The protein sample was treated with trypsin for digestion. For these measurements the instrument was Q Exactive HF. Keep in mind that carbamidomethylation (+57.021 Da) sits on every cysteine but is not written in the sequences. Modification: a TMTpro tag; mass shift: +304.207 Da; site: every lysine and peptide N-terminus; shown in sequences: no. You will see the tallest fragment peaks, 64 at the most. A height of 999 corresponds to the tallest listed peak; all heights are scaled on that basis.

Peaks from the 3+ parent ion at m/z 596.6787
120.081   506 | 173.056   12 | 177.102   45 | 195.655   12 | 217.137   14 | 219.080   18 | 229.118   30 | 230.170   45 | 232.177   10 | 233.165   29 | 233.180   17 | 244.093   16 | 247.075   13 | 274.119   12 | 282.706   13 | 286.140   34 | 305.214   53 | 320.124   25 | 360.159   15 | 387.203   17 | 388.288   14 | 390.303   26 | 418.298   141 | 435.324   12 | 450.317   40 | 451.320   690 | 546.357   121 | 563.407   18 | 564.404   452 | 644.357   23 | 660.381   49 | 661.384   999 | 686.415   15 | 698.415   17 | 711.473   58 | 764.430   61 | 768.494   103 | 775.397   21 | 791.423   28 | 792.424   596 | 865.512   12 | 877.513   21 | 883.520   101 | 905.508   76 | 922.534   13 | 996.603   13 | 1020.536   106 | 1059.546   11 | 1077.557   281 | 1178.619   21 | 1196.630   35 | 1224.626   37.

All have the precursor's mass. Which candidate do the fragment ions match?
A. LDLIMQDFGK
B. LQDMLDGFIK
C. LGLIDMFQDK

Chosen: B (LQDMLDGFIK). Per candidate, the matched b and y ions number 2 for A, 15 for B and 2 for C.

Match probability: 99%
Fragment ions: {"imm. F": 120.08, "internal DG": 173.06, "internal DM-CO": 219.08, "internal LD": 229.12, "internal QD": 244.09, "internal DM": 247.08, "y2 2+": 282.71, "internal LDG": 286.14, "tag ion": 305.21, "internal DGF": 320.12, "internal DML": 360.16, "a1": 390.30, "b1": 418.30, "y1": 451.32, "b2": 546.36, "y2": 564.40, "b3-NH3": 644.36, "b3": 661.38, "y3": 711.47, "a4": 764.43, "y4": 768.49, "b4-NH3": 775.40, "b4": 792.42, "y5-H2O": 865.51, "a5": 877.51, "y5": 883.52, "b5": 905.51, "y6": 996.60, "b6": 1020.54, "b7-H2O": 1059.55, "b7": 1077.56, "a8": 1196.63, "b8": 1224.63}